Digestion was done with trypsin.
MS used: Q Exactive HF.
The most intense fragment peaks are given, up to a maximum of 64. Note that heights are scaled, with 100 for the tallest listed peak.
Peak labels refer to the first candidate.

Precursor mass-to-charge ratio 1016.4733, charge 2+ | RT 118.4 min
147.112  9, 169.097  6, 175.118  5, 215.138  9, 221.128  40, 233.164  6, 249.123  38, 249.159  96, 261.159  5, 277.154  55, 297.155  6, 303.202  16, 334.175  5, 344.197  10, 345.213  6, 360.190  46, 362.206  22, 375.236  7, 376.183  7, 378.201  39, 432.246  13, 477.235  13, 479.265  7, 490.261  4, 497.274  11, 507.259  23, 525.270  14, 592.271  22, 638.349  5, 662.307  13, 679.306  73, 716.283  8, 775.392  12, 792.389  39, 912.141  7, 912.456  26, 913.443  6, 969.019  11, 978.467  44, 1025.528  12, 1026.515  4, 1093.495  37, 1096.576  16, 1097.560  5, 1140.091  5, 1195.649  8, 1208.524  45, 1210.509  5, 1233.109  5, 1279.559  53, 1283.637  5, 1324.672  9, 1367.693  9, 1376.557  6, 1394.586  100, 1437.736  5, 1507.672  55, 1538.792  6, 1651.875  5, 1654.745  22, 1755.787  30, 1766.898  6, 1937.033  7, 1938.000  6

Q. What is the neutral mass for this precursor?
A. From (m/z − 1.00728) × 2 we get 2030.932 Da.

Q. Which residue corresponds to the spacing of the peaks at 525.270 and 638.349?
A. That is a gap of 113.079, so it matches leucine or isoleucine (L/I) (residue mass 113.084).

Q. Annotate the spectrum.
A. y1 147.112, y3 303.202, y4 432.246, y5 592.271, y6 679.306, y7 792.389, y8 978.467, y9 1093.495, y10 1208.524, y11 1279.559, y12 1394.586, y13 1507.672, y14 1654.745, y15 1755.787, b2 277.154, b3 378.201, b4 525.270, b5 638.349, b3-H2O 360.190, b4-H2O 507.259, a2 249.159, a4 497.274, internal IT 215.138, internal TF-CO 221.128, internal FL-CO 233.164, internal TF 249.123, internal FL 261.159, internal ITF-H2O 344.197, internal ITF 362.206, internal FLD 376.183, internal TFLD 477.235

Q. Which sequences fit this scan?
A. YITFLDADDWLSC[Carbamidomethyl]EGVK
Confidence: 0.99
Likely co-fragmented peptide: VSQPATGENEVGIDLTLEVALHLGDDTVR, charge 3, m/z 1016.85; its peaks: y1 175.118, y3 375.236, y4 490.261, y6 662.307, y7 775.392, y8 912.456, y9 1025.528, y10 1096.576, y18 1937.033